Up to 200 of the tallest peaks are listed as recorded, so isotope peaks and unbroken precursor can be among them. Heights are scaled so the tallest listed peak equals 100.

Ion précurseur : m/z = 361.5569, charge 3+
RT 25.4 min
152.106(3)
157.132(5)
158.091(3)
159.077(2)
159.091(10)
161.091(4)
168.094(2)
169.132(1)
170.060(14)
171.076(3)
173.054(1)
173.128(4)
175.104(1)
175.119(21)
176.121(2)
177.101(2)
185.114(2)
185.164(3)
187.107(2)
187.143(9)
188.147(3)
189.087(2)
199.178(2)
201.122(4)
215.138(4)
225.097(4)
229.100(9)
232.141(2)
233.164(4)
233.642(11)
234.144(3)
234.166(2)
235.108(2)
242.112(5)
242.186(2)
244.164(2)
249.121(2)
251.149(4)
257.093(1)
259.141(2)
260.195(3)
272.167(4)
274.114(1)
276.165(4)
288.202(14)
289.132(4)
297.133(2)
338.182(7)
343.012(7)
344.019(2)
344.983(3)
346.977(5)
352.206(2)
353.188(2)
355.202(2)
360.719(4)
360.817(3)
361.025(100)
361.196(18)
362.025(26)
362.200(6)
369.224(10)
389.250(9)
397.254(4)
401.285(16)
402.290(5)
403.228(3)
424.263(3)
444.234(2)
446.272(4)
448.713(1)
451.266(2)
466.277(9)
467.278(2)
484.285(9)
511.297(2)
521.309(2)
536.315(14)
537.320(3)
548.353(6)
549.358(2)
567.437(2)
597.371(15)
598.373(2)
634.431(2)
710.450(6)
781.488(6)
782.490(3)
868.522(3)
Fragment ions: {"260.195": "y2 +LK", "397.254": "y3 +H", "484.285": "y4 +S", "597.371": "y5 +L", "710.450": "y6 +I", "781.488": "y7 +A", "868.522": "y8 +S", "215.138": "b2 +LT", "242.186": "y2-H2O", "466.277": "y4-H2O", "233.642": "y4-H2O++", "403.228": "b8-H2O++", "187.143": "a2", "338.182": "int LSH", "451.266": "int ILSH", "188.147": "a2 13C", "234.144": "y4-H2O++ 13C", "467.278": "y4-H2O 13C", "598.373": "y5 13C", "782.490": "y7 13C"}
Candidate: LTSAILSHLK [0.99]
Mods: none
Formula: C49H87N13O14
Mass error: -0.6 ppm
Bond coverage: 7 of 9
Measured neutral mass: 1081.649 Da
Order taken from the database: L1-T2, L9-K10

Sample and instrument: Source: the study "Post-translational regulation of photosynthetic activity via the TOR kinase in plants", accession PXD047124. The sample analysed here came from Nicotiana benthamiana. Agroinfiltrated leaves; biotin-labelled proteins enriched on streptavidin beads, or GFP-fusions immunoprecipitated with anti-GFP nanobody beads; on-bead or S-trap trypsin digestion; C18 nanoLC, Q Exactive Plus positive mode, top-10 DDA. Recorded for this sample: material: leaf; treatment: biotin labelling; time: 2 h; extract: streptavidin enrichment of biotinylated proteins. The proteins were cleaved with trypsin. Fragmentation type: HCD.